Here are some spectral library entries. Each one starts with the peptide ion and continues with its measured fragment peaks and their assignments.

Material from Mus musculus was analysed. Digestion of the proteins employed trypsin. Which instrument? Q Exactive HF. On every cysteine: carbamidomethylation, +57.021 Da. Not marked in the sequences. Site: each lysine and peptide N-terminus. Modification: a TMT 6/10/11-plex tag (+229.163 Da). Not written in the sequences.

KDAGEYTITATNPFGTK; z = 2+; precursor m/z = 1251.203
173.150 7
176.160 7
186.153 6
188.160 8
230.171 100 cleaved tag
376.276 37 y1
477.324 19 y2
534.346 44 y3
559.434 12 a1
561.815 5
587.429 22 b1
603.334 7
612.339 12
630.472 4
668.881 7 b8²⁺
681.414 7 y4
702.457 55 b2
710.399 8 b9-H2O²⁺
719.405 6 b9²⁺
760.458 6 y5-H2O
773.495 9 b3
778.468 69 y5
796.945 4
830.517 6 b4
892.512 11 y6
931.564 11 a5
959.559 20 b5
993.559 7 y7
1064.596 5 y8
1094.628 7 a6
1122.623 12 b6
1165.643 6 y9
1179.646 6
1195.674 5 a7
1205.660 7 b7-H2O
1223.671 11 b7
1336.755 8 b8
1437.804 5 b9
1723.932 5 b12
1724.933 7 b12 isotope
Est. probability: 99%

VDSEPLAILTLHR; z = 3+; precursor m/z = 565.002
102.056 7 imm(E)
110.072 18 imm(H)
157.134 5
158.093 4 y1-NH3
169.134 4
175.119 26 y1
183.149 9 int(PL-CO)
197.129 4
211.145 6 int(PL)
230.171 18 cleaved tag
252.146 7
282.182 3 int(PLA)
295.152 10 y2-NH3
301.244 4 a1
312.178 6 y2
329.239 7 b1
376.276 17
400.172 4
425.263 7 y3
433.297 4
444.266 22 b2
473.329 6
475.345 9
503.304 5 a3
513.289 6 b3-H2O
526.311 21 y4
531.299 20 b3
588.428 4
632.346 25 a4
637.305 4
639.395 25 y5
642.331 7 b4-H2O
660.341 100 b4
752.479 13 y6
757.396 9 b5
823.517 18 y7
842.482 6 a6
870.479 14 b6
936.599 4 y8
941.517 11 b7
Est. probability: 99%